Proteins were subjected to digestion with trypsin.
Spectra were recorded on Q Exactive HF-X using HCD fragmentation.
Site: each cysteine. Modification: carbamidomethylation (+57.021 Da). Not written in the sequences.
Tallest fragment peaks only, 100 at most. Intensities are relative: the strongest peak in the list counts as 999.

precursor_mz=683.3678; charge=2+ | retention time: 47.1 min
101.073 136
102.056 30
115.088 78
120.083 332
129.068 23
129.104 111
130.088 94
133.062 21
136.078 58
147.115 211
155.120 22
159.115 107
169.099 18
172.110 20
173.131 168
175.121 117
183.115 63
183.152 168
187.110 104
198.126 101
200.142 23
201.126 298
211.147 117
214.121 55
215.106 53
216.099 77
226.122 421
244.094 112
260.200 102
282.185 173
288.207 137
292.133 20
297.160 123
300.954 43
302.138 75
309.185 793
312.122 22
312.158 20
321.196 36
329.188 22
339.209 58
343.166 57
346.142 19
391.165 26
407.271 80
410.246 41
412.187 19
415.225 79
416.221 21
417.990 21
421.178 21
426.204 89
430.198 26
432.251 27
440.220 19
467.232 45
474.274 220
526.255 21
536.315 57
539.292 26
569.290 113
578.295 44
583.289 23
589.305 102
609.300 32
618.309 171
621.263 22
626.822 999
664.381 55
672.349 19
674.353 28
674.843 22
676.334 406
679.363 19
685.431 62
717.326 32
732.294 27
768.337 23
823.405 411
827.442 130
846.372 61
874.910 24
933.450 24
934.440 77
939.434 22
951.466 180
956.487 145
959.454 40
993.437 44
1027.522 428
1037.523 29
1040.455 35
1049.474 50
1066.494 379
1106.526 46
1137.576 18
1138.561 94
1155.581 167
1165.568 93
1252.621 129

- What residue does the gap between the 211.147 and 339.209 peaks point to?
  Difference 128.062, in line with glutamine (Q) (residue mass 128.059).

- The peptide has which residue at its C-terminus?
  K = lysine.

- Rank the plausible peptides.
  IPQAEYQEFIK, confident, 99%

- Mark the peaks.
  147.115 -> y1 +K; 260.200 -> y2 +I; 407.271 -> y3 +F; 536.315 -> y4 +E; 664.381 -> y5 +Q; 827.442 -> y6 +Y; 956.487 -> y7 +E; 1027.522 -> y8 +A; 1155.581 -> y9 +Q; 578.295 -> y9 2+; 626.822 -> y10 2+ +P; 211.147 -> b2 +IP; 339.209 -> b3 +Q; 410.246 -> b4 +A; 539.292 -> b5 +E; 959.454 -> b8 +YQE; 1106.526 -> b9 +F; 129.104 -> y1-H2O; 130.088 -> y1-NH3; 1137.576 -> y9-H2O; 1138.561 -> y9-NH3; 569.290 -> y9-H2O 2+; 618.309 -> y10-NH3 2+; 321.196 -> b3-H2O; 183.152 -> a2; 674.353 -> prec-H2O 2+; 297.160 -> int. PQA; 421.178 -> int. EYQ; 426.204 -> int. PQAE; 717.326 -> int. PQAEYQ; 101.073 -> imm. Q; 102.056 -> imm. E; 120.083 -> imm. F; 136.078 -> imm. Y
Likely also present: LSVDQFSDGEIR, charge 2, m/z 683.34; its peaks: 175.121 -> y1; 201.126 -> b2; 288.207 -> y2; 415.225 -> b4; 474.274 -> y4; 589.305 -> y5; 676.334 -> y6; 823.405 -> y7; 951.466 -> y8; 1066.494 -> y9; 1165.568 -> y10